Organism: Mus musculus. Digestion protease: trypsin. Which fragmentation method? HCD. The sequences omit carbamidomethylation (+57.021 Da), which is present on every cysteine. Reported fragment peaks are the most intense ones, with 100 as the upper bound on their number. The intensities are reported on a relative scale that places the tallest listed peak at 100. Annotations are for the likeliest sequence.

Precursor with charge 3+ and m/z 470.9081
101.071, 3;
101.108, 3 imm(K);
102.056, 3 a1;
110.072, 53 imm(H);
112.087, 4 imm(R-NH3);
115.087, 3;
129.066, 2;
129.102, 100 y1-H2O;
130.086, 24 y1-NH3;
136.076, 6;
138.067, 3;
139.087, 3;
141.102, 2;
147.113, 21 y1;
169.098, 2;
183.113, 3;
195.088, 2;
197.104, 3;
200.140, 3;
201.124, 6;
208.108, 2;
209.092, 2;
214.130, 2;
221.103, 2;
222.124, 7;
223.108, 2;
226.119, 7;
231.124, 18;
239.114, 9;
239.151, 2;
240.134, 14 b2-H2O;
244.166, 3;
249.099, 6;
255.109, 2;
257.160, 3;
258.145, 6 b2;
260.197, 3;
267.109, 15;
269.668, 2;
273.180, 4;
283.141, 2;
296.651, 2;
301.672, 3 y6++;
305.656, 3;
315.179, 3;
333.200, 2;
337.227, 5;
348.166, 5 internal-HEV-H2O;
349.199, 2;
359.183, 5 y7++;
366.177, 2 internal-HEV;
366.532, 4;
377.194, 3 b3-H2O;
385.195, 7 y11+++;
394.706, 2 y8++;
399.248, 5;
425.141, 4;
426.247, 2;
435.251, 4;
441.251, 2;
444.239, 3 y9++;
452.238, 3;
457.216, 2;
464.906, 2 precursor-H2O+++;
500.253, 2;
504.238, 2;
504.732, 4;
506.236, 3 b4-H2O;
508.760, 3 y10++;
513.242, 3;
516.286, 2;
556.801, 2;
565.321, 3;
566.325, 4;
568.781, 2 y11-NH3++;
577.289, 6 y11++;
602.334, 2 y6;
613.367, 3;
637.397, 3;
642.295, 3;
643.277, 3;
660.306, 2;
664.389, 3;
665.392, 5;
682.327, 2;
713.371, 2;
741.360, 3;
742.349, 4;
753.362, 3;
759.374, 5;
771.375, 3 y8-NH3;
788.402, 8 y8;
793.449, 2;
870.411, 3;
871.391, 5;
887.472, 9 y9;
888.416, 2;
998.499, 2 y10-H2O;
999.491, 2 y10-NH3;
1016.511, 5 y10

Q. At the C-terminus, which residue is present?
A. Lysine, symbol K.

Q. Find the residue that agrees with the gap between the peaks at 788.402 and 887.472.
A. The step is 99.070; valine (V) has residue mass 99.068 and matches it.

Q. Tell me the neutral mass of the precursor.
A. 1409.702 Da [(m/z − 1.00728) × 3].

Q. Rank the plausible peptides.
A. EKHEVADRAGGNK [99%]